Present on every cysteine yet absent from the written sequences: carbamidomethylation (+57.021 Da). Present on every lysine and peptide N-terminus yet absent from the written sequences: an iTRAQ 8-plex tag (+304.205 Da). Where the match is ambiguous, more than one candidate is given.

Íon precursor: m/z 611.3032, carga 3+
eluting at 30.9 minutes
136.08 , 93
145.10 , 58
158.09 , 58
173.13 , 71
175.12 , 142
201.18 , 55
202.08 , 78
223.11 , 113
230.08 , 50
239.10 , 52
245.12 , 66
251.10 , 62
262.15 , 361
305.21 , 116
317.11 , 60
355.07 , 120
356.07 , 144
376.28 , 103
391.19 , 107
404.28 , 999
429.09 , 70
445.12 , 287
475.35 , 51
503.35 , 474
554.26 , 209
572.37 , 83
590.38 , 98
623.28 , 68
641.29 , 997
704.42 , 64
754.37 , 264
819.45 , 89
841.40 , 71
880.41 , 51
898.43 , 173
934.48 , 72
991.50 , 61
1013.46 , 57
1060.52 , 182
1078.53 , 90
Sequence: VVSNDDGSISYESR
Estimated confidence: 0.99
Also possible: none found
Modified residues: only the fixed ones | Chemical formula: C69[13C]7H122N21[15N]O30 | Calculated monoisotopic mass: 1830.8902 Da | Error: -1.3 ppm | Intensity explained: 87% | Bonds covered: 13 of 13 | Protein match: Protein strawberry notch homolog 1 (Sbno1, Q5BJL5)
Annotated peaks:
136.08 , 93 "imm(Y)"
145.10 , 58 "unassigned"
158.09 , 58 "y1-17"
173.13 , 71 "unassigned"
175.12 , 142 "y1"
201.18 , 55 "unassigned"
202.08 , 78 "int. SN"
223.11 , 113 "int. SY-28"
230.08 , 50 "int. ND"
239.10 , 52 "unassigned"
245.12 , 66 "y2-17"
251.10 , 62 "int. SY"
262.15 , 361 "y2"
305.21 , 116 "whole tag"
317.11 , 60 "int. SND"
355.07 , 120 "unassigned"
356.07 , 144 "unassigned"
376.28 , 103 "a1"
391.19 , 107 "y3"
404.28 , 999 "b1"
429.09 , 70 "unassigned"
445.12 , 287 "unassigned"
475.35 , 51 "a2"
503.35 , 474 "b2"
554.26 , 209 "y4"
572.37 , 83 "b3-18"
590.38 , 98 "b3"
623.28 , 68 "y5-18"
641.29 , 997 "y5"
704.42 , 64 "b4"
754.37 , 264 "y6"
819.45 , 89 "b5"
841.40 , 71 "y7"
880.41 , 51 "y8-18"
898.43 , 173 "y8"
934.48 , 72 "b6"
991.50 , 61 "b7"
1013.46 , 57 "y9"
1060.52 , 182 "b8-18"
1078.53 , 90 "b8"

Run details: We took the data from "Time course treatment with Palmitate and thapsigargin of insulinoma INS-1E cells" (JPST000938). organism=Rattus rattus. The sample: material: INS-1E insulinoma cells; strain: INS-1E. The protein sample was treated with trypsin for digestion. Data were collected with HCD fragmentation on LTQ Orbitrap Velos.